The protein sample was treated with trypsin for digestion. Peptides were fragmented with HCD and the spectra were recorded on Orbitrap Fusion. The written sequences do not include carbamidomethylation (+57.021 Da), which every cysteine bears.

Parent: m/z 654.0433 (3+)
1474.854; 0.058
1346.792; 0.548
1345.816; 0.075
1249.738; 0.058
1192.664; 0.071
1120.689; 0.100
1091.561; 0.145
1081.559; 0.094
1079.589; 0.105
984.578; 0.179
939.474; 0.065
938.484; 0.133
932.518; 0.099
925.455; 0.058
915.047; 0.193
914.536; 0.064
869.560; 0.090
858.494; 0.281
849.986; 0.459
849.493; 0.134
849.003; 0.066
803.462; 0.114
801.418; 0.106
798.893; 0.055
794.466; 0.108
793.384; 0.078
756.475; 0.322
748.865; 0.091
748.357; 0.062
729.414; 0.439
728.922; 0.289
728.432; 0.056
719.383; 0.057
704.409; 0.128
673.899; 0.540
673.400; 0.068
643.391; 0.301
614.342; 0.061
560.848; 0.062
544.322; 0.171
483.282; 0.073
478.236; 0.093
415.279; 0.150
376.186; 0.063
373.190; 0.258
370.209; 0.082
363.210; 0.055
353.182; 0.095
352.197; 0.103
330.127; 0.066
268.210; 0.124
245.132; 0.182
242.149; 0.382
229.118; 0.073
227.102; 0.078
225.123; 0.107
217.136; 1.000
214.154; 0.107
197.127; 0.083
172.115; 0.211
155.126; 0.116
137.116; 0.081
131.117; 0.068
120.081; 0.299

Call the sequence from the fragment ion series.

Neutral precursor mass: 1959.108 Da, from m/z 654.0433 at charge 3+.

The y series goes from the C-terminus, and its starting value is water plus a proton (19.018):
y1 155.126: +136.108 = K(+8.01)
y2 268.210: +113.084 = L/I
y3 415.279: +147.069 = F
y4 544.322: +129.043 = E
y5 643.391: +99.069 = V
y6 756.475: +113.084 = L/I
y7 869.560: +113.085 = L/I
y8 984.578: +115.018 = D
y9 1120.689: +136.111 = K(+8.01)
y10 1249.738: +129.049 = E
y11 1346.792: +97.054 = P
y12 1474.854: +128.062 = Q
End of the y ladder to MH+: 485.26 = residues left unassigned

b series read N-terminus first; origin at a proton (1.007):
b2 245.132: +244.125 = a gap that could be F + P, or L/I + M
b3 373.190: +128.058 = Q
b5 614.342: +241.152 = a gap that could be L/I + Q
b ion 1091.561: +477.219 = residues left unassigned

Across the two ladders, b 373.190 to the complement of y 1474.854: 113.08 = L/I

The steps fix {244.125}QLQPEK[+8.0142]DLLVEFLK[+8.0142], where a mass stands for residues that they leave open. Each L may be isoleucine.

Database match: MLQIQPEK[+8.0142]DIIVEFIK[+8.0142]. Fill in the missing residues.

244.125 Da is ML, whose residues add up to 244.125.
Calculated mass 1959.109 Da; observed 1959.108 Da.

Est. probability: 99%
Fragment matches: 120.081 = imm F, 137.116 = y1-H2O, 155.126 = y1, 214.154 = internal-LQ-CO, 217.136 = a2, 227.102 = internal-PE, 229.118 = internal-DI, 242.149 = internal-LQ, 245.132 = b2, 268.210 = y2, 363.210 = internal-PEK[+8.0142], 370.209 = internal-QIQ, 373.190 = b3, 376.186 = internal-VEF, 415.279 = y3, 478.236 = internal-PEK[+8.0142]D, 544.322 = y4, 560.848 = y9 2+, 614.342 = b5, 643.391 = y5, 673.899 = y11 2+, 704.409 = internal-PEK[+8.0142]DII, 728.922 = y12-H2O 2+, 729.414 = y12-NH3 2+, 756.475 = y6, 794.466 = y13 2+, 849.493 = y14-H2O 2+, 849.986 = y14-NH3 2+, 858.494 = y14 2+, 869.560 = y7, 915.047 = y15 2+, 984.578 = y8, 1091.561 = b9, 1120.689 = y9, 1249.738 = y10, 1346.792 = y11, 1474.854 = y12